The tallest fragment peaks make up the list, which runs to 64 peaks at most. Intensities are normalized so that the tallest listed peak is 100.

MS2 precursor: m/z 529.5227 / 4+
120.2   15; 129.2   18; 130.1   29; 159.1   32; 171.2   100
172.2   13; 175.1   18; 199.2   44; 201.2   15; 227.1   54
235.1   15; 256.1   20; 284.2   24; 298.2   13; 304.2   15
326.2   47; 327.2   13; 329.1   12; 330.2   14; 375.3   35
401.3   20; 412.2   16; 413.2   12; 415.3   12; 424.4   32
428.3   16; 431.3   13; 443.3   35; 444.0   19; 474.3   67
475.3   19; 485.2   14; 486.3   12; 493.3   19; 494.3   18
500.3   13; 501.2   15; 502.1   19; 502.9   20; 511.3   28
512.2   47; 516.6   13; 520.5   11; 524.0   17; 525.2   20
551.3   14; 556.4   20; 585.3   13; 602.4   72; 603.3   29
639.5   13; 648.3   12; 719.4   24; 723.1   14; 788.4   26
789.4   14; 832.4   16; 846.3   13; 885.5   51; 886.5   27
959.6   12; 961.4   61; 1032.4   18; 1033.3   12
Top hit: VVGGCVAHPHSWPWQVSLR, probability 99%
Modifications: none
Calculated monoisotopic mass: 2114.0632 Da
Error: -0.7 ppm
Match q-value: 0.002
Protein: Plasminogen (PLG, P00747)
Protein's organism: Homo sapiens
Precursor neutral mass: 2114.062 Da
Marked peaks:
| m/z | ion |
|---|---|
| 171.2 | a2 |
| 602.4 | y5 |
| 474.3 | y4 |
| 885.5 | y7 |
| 199.2 | b2 |
| 375.3 | y3 |
| 443.3 | y7++ or b13+++ |
| 159.1 | imm. W |
| 603.3 | y5 isotope |
| 886.5 | y7 isotope |
| 788.4 | y6 |
| 525.2 | parent-H2O++++ |
| 256.1 | b3 |
| 475.3 | y4 isotope |
| 175.1 | y1 |
| 789.4 | y6 isotope |
| 585.3 | y5-NH3 |
| 648.3 | y10++ |

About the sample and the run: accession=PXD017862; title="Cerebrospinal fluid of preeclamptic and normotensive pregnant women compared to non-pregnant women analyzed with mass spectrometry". The sample was prepared from Homo sapiens. The digesting enzyme was trypsin. Fragmentation by HCD; spectra measured on Orbitrap Fusion Lumos. Fragments were measured at unit resolution, so match them within 0.5 m/z.